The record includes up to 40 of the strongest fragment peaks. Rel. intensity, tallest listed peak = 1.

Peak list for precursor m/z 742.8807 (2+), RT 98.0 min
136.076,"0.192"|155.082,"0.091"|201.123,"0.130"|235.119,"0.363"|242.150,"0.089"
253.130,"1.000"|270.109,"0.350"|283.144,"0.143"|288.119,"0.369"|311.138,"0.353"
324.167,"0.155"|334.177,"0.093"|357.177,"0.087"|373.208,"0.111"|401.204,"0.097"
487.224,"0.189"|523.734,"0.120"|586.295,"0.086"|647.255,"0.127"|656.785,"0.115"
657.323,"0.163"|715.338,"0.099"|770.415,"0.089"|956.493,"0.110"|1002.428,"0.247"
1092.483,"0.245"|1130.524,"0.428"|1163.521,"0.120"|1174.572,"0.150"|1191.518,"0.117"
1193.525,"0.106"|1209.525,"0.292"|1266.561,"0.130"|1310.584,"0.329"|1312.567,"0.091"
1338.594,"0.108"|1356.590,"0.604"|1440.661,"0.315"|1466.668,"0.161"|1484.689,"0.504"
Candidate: ATDLQWIAVYAPH
Certainty: secure, 99%
Mass error: +0.6 ppm
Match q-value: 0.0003
Precursor neutral mass: 1483.747 Da
Specificity: one end was not made by the enzyme
Residues whose order the peaks leave open: A1-D3, P12-H13
Fragment ions: [(253.130, "y2"), (288.119, "b3"), (235.119, "y2-H2O"), (270.109, "b3-H2O"), (136.076, "imm. Y"), (487.224, "y4"), (657.323, "y6"), (324.167, "y3"), (373.208, "a4"), (956.493, "y8"), (715.338, "b6"), (401.204, "b4"), (334.177, "int. AVY"), (155.082, "b2-H2O"), (770.415, "y7"), (357.177, "int. DLQ"), (586.295, "y5")]

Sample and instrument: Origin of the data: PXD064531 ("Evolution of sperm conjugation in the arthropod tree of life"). Sample details: organism: Cuerna striata; material: spermatostyles (pooled from several males); extract: SDS-PAGE gel slice, in-gel tryptic digest; fraction: gel slice 4. The proteins were cleaved with trypsin. Note that the instrument was Orbitrap Fusion Lumos.